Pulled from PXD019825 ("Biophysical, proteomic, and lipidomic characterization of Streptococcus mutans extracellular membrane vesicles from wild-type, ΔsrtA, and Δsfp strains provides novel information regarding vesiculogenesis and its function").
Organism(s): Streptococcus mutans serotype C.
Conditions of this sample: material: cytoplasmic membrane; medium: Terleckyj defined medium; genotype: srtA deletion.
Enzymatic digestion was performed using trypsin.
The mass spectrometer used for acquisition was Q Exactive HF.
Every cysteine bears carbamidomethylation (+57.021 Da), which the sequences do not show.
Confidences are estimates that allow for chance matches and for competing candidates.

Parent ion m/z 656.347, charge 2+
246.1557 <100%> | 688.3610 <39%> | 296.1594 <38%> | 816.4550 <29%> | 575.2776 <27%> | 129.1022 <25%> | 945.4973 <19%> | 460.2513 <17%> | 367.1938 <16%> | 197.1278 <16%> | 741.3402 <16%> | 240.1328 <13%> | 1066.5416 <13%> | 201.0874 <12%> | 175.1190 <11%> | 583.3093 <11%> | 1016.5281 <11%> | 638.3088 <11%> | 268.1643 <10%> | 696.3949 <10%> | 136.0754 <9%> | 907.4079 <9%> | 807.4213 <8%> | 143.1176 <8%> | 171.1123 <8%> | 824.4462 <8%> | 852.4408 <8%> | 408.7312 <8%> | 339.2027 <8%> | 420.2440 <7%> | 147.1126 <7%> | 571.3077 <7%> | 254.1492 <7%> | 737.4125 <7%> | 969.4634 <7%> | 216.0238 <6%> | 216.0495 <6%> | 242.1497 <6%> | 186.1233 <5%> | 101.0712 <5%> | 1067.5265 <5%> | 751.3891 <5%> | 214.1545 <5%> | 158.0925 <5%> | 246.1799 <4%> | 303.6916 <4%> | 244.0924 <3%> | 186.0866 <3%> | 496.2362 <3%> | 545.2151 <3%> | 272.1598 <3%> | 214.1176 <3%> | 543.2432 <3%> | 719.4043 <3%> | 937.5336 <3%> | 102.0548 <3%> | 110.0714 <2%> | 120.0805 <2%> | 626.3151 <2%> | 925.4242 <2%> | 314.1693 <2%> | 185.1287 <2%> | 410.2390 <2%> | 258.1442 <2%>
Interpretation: [Gln->pyro-Glu]-QALAEKLDVDAR
Estimated confidence: 99%
Mods: cyclisation to pyroglutamate on the N-terminus
Formula: C56H94N16O20
Monoisotopic mass: 1310.6830 Da
Intensity explained: 63%
Bonds covered: 8 of 11
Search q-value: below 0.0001
Species: Streptococcus mutans
Order not shown by the fragments: Q1-L3, V9-D10
Peak assignments: {"246.1557": "y2", "688.3610": "y6", "296.1594": "b3", "816.4550": "y7", "575.2776": "y5", "945.4973": "y8", "460.2513": "y4", "367.1938": "b4", "240.1328": "int(EK-H2O)", "1066.5416": "b10", "201.0874": "int(AE)", "175.1190": "y1", "1016.5281": "y9", "268.1643": "a3", "824.4462": "a8", "852.4408": "b8", "408.7312": "y7++", "339.2027": "a4", "737.4125": "b7", "101.0712": "Q immonium", "158.0925": "y1-NH3", "496.2362": "b5", "719.4043": "b7-H2O", "102.0548": "E immonium", "314.1693": "int(LAE)", "185.1287": "int(AL)", "258.1442": "int(EK)"}